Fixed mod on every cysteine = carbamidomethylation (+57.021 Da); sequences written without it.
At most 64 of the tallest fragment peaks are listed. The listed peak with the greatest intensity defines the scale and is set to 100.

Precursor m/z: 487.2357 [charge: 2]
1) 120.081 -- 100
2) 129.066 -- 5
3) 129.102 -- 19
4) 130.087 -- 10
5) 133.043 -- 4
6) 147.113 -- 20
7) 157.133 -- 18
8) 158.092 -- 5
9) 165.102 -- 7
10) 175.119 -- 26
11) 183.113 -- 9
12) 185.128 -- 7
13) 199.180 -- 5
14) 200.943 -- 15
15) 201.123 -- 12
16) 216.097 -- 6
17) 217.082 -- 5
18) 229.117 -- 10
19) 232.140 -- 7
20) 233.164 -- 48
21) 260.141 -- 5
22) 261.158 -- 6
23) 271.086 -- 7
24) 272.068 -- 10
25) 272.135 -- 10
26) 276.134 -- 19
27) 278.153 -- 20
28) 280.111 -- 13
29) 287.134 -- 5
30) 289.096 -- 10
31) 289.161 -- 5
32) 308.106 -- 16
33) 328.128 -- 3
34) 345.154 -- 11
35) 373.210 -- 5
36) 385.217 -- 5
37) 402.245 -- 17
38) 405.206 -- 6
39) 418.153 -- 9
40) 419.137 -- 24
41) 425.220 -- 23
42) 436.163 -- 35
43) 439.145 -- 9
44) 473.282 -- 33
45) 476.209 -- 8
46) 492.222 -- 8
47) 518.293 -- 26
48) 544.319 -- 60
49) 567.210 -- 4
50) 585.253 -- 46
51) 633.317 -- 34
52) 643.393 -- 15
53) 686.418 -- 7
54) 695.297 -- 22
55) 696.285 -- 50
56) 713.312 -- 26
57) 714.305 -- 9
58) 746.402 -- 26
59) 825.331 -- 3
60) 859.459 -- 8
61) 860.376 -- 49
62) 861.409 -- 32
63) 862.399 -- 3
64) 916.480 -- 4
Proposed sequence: IFQCFMK, probability 99%
Mods: only the fixed ones; Elemental formula: C45H68N10O10S2; Monoisotopic mass: 972.4561 Da; Precursor mass error: +0.7 ppm; Intensity explained: 43%; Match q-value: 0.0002; Organism: Apis mellifera; Residues the ladder does not order: none
Fragment matches:
y1 147.11
y2 278.15
y3 425.22
y4 585.25
y5 713.31
y6 860.38
b2 261.16
y1-H2O 129.10
y1-NH3 130.09
y2-H2O 260.14
y5-NH3 696.29
a2 233.16
int FQC 436.16
int CFM 439.15
F immonium 120.08
C(cam) immonium 133.04

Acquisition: This sample is of Apis mellifera origin. The proteins had been digested by trypsin. Instrument: Q Exactive.